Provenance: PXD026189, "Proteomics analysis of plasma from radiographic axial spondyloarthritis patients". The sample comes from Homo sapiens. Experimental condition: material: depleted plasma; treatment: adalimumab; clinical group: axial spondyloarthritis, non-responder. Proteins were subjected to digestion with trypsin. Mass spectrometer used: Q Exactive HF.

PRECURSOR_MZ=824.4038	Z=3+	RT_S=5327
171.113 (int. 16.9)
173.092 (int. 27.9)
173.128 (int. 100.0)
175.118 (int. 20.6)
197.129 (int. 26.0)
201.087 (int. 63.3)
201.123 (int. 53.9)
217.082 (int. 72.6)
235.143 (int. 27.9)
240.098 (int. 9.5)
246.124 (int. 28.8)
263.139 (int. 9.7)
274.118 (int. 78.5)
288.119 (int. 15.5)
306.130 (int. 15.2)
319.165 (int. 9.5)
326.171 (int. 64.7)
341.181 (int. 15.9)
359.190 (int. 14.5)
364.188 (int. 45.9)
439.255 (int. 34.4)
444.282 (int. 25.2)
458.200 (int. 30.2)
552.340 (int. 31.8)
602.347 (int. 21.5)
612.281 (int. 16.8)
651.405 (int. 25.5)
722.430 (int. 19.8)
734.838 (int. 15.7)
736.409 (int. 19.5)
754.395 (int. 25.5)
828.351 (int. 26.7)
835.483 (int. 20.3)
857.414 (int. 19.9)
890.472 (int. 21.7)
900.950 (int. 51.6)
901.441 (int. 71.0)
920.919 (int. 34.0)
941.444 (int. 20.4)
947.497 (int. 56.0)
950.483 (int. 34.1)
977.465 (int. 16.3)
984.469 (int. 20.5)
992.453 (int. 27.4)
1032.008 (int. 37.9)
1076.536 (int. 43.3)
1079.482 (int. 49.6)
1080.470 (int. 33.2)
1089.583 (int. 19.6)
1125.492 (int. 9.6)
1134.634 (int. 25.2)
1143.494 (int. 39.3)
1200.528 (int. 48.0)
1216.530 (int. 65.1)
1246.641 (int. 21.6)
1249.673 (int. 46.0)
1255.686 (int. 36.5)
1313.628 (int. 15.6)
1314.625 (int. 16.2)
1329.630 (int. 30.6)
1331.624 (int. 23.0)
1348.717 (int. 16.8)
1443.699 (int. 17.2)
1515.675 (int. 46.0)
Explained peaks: 306.130 y3 +AES; 274.118 b2 +SW; 984.469 b8; 1200.528 b10 +SE; 1313.628 b11 +L; 1515.675 b13 +SD; 920.919 b16++ +PVE; 977.465 b17++ +L; 217.082 y2-H2O; 288.119 y3-H2O; 246.124 a2; 1314.625 b11 isotope
Peptide: SWVPHTFESELSDPVELLVAES (0.90)
Modified residues: none
Molecular formula: C112H167N25O38
Mass error: -0.3 ppm
Backbone bonds with an ion: 8 of 21
Species: Homo sapiens